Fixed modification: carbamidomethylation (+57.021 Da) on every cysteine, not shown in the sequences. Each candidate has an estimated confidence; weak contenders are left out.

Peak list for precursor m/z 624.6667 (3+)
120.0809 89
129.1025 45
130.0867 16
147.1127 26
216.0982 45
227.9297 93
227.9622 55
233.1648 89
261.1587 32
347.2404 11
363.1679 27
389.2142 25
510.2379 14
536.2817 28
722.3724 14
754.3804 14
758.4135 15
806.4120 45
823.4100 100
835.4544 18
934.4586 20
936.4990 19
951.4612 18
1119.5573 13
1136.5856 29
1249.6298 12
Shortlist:
1) LFSQFLGKQPW[Trp->Kynurenin]FAGNK, medium
Annotation: 120.0809: imm(F), 129.1025: y1-18, 130.0867: y1-17, 147.1127: y1, 216.0982: internal SQ, 233.1648: a2, 261.1587: b2, 363.1679: internal FSQ, 389.2142: y4, 510.2379: internal FSQF, 536.2817: y5, 754.3804: y13-17^2+, 806.4120: b14^2+, 823.4100: y7, 936.4990: precursor^2+, 951.4612: y8, 1119.5573: y10-17, 1136.5856: y10

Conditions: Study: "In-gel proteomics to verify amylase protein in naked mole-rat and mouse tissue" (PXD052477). Organisms in this study: Mus musculus and Heterocephalus glaber. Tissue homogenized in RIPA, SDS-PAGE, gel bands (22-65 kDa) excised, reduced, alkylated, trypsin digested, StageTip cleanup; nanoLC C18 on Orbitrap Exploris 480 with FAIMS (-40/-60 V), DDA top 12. Sample details: extract: in-gel tryptic digest. Digestion: trypsin. The fragmentation method was HCD, and the measurements were made on Orbitrap Exploris 480.